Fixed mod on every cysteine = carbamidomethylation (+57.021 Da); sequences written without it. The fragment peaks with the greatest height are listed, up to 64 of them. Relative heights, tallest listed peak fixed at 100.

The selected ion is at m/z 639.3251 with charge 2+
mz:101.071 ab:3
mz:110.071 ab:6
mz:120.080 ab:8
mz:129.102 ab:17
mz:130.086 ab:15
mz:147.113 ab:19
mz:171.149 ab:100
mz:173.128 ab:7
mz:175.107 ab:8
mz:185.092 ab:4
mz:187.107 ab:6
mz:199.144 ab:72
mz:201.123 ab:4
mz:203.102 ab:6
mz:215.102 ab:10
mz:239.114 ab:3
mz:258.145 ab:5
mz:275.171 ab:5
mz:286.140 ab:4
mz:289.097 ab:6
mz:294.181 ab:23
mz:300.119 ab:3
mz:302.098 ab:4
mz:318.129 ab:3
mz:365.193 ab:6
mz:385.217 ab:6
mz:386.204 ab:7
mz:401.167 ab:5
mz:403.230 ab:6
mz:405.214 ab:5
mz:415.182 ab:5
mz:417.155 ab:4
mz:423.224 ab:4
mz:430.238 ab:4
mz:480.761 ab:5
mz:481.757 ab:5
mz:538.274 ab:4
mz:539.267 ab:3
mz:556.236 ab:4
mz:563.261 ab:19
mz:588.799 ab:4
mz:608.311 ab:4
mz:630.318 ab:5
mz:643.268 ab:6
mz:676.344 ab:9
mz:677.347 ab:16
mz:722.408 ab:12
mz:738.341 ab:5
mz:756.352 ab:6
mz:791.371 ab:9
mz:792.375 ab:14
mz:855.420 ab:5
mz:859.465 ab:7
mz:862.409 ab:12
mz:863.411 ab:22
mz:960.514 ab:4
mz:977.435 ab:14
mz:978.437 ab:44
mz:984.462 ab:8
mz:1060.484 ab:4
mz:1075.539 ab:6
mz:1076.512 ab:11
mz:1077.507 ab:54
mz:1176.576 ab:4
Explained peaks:
147.113	y1 +K
294.181	y2 +F
423.224	y3 +E
722.408	y6 +SLV
859.465	y7 +H
430.238	y7^2
960.514	y8 +T
480.761	y8^2
1075.539	y9 +D
538.274	y9^2
588.799	y10^2 +T
203.102	b2 +TT
318.129	b3 +D
556.236	b5 +TH
643.268	b6 +S
756.352	b7 +L
855.420	b8 +V
984.462	b9 +E
129.102	y1-18
130.086	y1-17
405.214	y3-18
185.092	b2-18
300.119	b3-18
401.167	b4-18
738.341	b7-18
175.107	a2
630.318	parent-18^2
110.071	immonium H
120.080	immonium F
Sequence: TTDTHSLVEFK - 99%
Chemical formula: C56H88N14O20
Calculated monoisotopic mass: 1276.6299 Da
Share of listed intensity explained: 30%
Observed mass: 1276.636 Da
Likely interfering peptide: VVVDADICQQK, charge 2, m/z 637.82; its peaks: b2 199.144, y2 275.171, y3 403.230, y4 563.261, y5 676.344, y6 791.371, y7 862.409, y8 977.435

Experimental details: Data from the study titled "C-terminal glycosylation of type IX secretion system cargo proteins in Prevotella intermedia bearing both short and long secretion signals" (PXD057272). Taxonomy: Prevotella intermedia ATCC 25611 = DSM 20706. Recorded for this sample: strain: ATCC 25611; medium: brain-heart infusion and tryptic soy broth with hemin, vitamin K and cysteine; time: 24 h growth. Enzyme: trypsin. The data come from Orbitrap Fusion Lumos.